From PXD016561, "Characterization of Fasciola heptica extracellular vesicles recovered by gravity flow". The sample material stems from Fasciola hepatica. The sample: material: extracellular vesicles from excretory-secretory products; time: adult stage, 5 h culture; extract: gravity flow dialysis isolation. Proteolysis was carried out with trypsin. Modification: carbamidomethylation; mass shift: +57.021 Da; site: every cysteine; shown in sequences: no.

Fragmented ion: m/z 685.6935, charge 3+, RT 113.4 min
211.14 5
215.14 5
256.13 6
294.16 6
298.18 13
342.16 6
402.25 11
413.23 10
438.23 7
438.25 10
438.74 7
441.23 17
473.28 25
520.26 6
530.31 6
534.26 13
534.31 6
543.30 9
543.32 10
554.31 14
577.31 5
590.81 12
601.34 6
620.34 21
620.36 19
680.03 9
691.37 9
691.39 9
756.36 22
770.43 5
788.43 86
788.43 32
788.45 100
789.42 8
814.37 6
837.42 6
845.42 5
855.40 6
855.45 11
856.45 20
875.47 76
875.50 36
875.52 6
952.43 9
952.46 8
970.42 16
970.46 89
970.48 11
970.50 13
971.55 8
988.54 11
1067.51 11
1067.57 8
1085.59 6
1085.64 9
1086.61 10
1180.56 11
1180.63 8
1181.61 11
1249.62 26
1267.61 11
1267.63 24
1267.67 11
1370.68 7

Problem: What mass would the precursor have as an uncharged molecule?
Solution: The calculation (m/z − 1.00728) × 3 returns 2054.059 Da.

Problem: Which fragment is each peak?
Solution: 256.13 (internal SPA) | 294.16 (b3+) | 298.18 (internal PLS) | 342.16 (internal GHF) | 402.25 (y4+) | 438.25 (y9++) | 441.23 (b4+) | 473.28 (y5+) | 534.26 (b10++) | 534.31 (y11-H2O++) | 554.31 (b5+) | 590.81 (b11++) | 620.36 (y6+) | 680.03 (prec-NH3+++) | 691.39 (y7+) | 756.36 (b7+) | 788.43 (y8+) | 837.42 (b8-H2O+) | 855.45 (b8+) | 875.47 (y9+) | 952.46 (b9-H2O+) | 970.46 (b9+) | 1067.51 (b10+) | 1249.62 (b12-H2O+) | 1267.63 (b12+)

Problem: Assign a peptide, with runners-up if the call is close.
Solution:
- VGHFISDVDPLSPAFAGGLR, 99%

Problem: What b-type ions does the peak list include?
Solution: b3, b4, b5, b7, b8, b9, b10, b11 and b12.

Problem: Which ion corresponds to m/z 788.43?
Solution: The peak at m/z 788.43 belongs to y8+, i.e. the last 8 residues (PAFAGGLR), charge 1+.

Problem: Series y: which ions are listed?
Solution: y4, y5, y6, y7, y8 and y9.